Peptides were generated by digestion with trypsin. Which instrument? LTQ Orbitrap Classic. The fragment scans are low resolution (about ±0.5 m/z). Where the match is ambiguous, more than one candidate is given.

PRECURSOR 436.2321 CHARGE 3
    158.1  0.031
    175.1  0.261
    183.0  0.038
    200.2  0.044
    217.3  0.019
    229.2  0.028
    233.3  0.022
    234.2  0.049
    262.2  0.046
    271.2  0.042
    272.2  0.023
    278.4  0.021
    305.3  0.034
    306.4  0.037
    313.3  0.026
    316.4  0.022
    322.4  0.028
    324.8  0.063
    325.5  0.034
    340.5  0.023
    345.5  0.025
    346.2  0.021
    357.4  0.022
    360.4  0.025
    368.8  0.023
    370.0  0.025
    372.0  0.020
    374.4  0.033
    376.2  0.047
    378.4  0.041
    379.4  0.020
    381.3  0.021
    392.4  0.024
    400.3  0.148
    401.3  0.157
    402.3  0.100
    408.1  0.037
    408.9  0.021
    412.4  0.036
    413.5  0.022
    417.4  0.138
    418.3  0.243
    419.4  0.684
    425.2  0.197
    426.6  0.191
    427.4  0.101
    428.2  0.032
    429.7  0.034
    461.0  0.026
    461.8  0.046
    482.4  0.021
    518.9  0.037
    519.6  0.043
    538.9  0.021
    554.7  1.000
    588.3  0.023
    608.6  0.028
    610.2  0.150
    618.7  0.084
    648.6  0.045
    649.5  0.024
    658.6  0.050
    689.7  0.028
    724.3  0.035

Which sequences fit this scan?
AQADAMAPIYKK
Confidence: 98%

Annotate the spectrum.
554.7 (y10++), 618.7 (y11++), 648.6 (y5), 200.2 (b2), 271.2 (b3), 649.5 (y5 13C), 588.3 (b6)

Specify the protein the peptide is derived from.
Membrane protein (BatF92_02180, A0A0P0F000), residues 113 to 124.

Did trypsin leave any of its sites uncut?
1 found, after K11.

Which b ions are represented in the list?
b2, b3 and b6.

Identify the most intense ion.
m/z 554.7 is labelled y10++, which refers to the last 10 residues (ADAMAPIYKK), charge 2+.